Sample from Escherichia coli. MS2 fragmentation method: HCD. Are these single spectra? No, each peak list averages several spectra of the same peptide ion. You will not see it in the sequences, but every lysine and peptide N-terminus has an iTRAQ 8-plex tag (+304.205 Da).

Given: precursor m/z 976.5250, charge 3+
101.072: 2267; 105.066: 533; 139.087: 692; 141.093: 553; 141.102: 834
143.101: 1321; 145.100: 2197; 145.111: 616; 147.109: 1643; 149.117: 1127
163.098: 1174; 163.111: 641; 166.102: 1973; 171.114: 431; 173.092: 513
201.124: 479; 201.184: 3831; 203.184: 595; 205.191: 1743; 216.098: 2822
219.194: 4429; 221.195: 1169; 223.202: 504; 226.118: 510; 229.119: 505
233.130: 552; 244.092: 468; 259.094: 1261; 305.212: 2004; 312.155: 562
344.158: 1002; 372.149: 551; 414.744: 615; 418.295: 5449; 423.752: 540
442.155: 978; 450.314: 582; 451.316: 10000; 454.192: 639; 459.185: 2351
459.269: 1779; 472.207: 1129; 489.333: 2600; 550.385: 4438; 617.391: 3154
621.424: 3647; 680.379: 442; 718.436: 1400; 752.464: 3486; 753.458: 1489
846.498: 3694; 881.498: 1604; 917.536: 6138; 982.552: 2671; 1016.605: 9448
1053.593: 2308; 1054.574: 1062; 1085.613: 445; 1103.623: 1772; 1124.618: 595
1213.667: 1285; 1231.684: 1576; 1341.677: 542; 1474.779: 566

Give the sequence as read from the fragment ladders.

The precursor ion (m/z 976.5250, charge 3+) has a neutral mass of 2926.553 Da.

Reading from the C-terminal end, the y series starts at water plus a proton (19.018):
y1 451.316: +432.298 = K(+304.21)
y2 550.385: +99.069 = V
y3 621.424: +71.039 = A
y4 752.464: +131.040 = M
y5 881.498: +129.034 = E
y6 982.552: +101.054 = T
y7 1053.593: +71.041 = A
y8 1124.618: +71.025 = A
MH+ minus the last y ion: 1802.94 = a gap (residues unknown)

Starting from a proton (1.007), the b series reads from the N-terminus:
b1 418.295: +417.288 = L/I with the terminal +304.21
b2 489.333: +71.038 = A
b3 617.391: +128.058 = Q
b4 718.436: +101.045 = T
b5 846.498: +128.062 = Q
b6 917.536: +71.038 = A
b7 1016.605: +99.069 = V
b8 1103.623: +87.018 = S
b9 1231.684: +128.061 = Q
b11 1474.779: +243.095 = maybe D + Q, or E + N, or G + W; order not shown

Given the precursor mass, the b ion at 1474.779 and the y ion at 1124.618 break bonds that are 329.17 apart: a gap (residues unknown)

So far the sequence reads LAQTQAVSQ[gap 243.095][gap 329.17]AATEMAVK, with masses in place of the unread parts. L = Leu or Ile.

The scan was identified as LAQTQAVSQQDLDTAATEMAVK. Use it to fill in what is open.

The gap of 243.095 is QD, calculated 243.086.
The gap of 329.17 is LDT, calculated 329.159.
Its calculated mass is 2926.553 Da, and the precursor gives 2926.553.

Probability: 0.99
Peak identities:
mz,ion
101.072,imm. Q
145.100,int(TA-CO)
171.114,int(AV)
173.092,int(TA)
201.124,int(DL-CO)
216.098,int(SQ)
229.119,int(DL)
244.092,int(QD)
305.212,cleaved tag
344.158,int(SQQ)
372.149,int(QQD)
418.295,b1
451.316,y1
459.185,int(SQQD)
472.207,int(QDLD)
489.333,b2
550.385,y2
617.391,b3
621.424,y3
718.436,b4
752.464,y4
753.458,y4 isotope
846.498,b5
881.498,y5
917.536,b6
982.552,y6
1016.605,b7
1053.593,y7
1085.613,b8-H2O
1103.623,b8
1124.618,y8
1213.667,b9-H2O
1231.684,b9
1474.779,b11